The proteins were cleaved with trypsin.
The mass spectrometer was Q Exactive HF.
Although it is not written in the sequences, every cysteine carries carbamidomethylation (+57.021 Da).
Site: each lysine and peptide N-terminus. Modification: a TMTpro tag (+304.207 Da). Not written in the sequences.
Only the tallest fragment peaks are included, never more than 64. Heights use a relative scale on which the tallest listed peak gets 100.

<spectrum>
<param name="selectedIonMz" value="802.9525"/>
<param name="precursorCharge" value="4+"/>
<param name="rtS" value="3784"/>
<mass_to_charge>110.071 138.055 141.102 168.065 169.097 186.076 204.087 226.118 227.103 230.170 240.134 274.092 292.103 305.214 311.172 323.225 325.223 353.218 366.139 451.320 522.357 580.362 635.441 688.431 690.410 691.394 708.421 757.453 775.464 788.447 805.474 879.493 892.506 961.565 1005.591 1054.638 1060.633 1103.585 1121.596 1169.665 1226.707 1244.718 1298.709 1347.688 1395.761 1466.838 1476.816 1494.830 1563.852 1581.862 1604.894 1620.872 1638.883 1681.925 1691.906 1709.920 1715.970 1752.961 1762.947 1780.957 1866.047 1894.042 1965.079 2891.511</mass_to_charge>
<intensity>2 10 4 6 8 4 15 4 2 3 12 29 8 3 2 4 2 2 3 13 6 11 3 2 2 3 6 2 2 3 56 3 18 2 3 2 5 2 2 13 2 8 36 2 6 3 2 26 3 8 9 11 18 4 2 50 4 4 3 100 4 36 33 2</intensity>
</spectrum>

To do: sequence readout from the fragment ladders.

In neutral form, the 4+ precursor at m/z 802.9525 has a mass of 3207.781 Da.

Beginning at water plus a proton (19.018), read the y ions from the C-terminus:
y1 451.320: +432.302 = K(+304.21)
y2 580.362: +129.042 = E
y3 708.421: +128.059 = Q
y4 805.474: +97.053 = P
y5 892.506: +87.032 = S
y6 1005.591: +113.085 = L/I
y ion 1244.718: +239.127 = a gap that this step does not resolve
From the end of the y ladder to the whole peptide (MH+): 1964.07 = a gap that this step does not resolve

Reading from the N-terminal end, the b series starts at a proton (1.007):
b ion 1054.638: +1053.631 = a gap that this step does not resolve
b ion 1169.665: +115.027 = D
b ion 1298.709: +129.044 = E
b ion 1395.761: +97.052 = P
b ion 1494.830: +99.069 = V
b ion 1581.862: +87.032 = S
b ion 1638.883: +57.021 = G
b ion 1709.920: +71.037 = A
b ion 1780.957: +71.037 = A
b ion 1894.042: +113.085 = L/I
b ion 1965.079: +71.037 = A

Sequence with mass gaps: {1053.631}DEPVSGAALA{239.127}LSPQEK. Read L as L or I.

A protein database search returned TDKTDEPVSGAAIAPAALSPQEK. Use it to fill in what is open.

[+304.2071]-TDK[+304.2071]T accounts for the 1053.631 gap (calc. 1053.632).
PAA accounts for the 239.127 gap (calc. 239.127).
Its calculated mass is 3207.781 Da, and the precursor gives 3207.781.

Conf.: 99%
Matched peaks: 451.32 [y1], 580.36 [y2], 708.42 [y3], 805.47 [y4], 892.51 [y5], 1005.59 [y6], 1244.72 [y9], 1054.64 [b4], 1169.67 [b5], 1298.71 [b6], 1395.76 [b7], 1494.83 [b8], 1581.86 [b9], 1638.88 [b10], 1709.92 [b11], 1780.96 [b12], 1894.04 [b13], 1965.08 [b14], 690.41 [y3-H2O], 691.39 [y3-NH3], 788.45 [y4-NH3], 1226.71 [y9-H2O], 1476.82 [b8-H2O], 1563.85 [b9-H2O], 1620.87 [b10-H2O], 1691.91 [b11-H2O], 1762.95 [b12-H2O], 1466.84 [a8], 1681.93 [a11], 1752.96 [a12], 1866.05 [a13], 1604.89 [prec++], 141.10 [AP-CO internal], 169.10 [AP internal], 226.12 [PQ internal], 227.10 [EP internal], 240.13 [APA internal], 311.17 [APAA internal], 353.22 [AIAP internal], 305.21 [intact tag]